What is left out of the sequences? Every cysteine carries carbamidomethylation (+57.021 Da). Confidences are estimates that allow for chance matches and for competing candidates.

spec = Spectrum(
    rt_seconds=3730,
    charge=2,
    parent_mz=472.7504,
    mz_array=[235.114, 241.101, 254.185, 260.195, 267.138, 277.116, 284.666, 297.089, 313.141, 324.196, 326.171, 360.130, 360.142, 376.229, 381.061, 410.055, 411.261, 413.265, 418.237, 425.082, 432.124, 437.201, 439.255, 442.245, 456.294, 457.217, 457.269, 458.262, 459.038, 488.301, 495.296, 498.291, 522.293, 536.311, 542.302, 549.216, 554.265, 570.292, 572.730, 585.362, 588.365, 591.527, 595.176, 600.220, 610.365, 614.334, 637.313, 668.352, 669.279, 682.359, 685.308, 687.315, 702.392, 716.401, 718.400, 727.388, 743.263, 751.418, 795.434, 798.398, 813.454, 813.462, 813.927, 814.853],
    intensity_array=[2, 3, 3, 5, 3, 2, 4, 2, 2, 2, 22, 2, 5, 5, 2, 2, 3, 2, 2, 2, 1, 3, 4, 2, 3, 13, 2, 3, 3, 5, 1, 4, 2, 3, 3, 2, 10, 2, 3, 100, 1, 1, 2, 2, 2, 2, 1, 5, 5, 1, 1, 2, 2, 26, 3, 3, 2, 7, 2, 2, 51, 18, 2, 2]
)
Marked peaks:
585.362,y5
813.454,y7
716.401,y6
326.171,internal-PID
554.265,internal-PMPID
488.301,y4
260.195,y2
360.142,b3
439.255,internal-PIDL
284.666,y5-17^2
798.398,b7
795.434,y7-18
685.308,b6
Ranking: {"MPMPIDLK": 0.99}
Elemental formula: C42H73N9O11S2
Theoretical neutral mass: 943.4871 Da
Error: -0.9 ppm
Intensity explained: 61%
Bond coverage: 6 of 7
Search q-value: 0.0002
Measured neutral mass: 943.486 Da
Order taken from the database: I5-D6

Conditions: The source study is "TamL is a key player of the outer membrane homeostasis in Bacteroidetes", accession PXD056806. The sample was obtained from Flavobacterium johnsoniae. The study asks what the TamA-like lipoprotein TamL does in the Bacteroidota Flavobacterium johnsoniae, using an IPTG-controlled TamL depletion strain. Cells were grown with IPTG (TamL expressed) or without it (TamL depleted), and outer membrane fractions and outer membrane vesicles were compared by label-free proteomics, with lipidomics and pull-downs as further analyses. Sample details: medium: CYE medium. Cleaved with trypsin. MS/MS acquired on timsTOF Pro.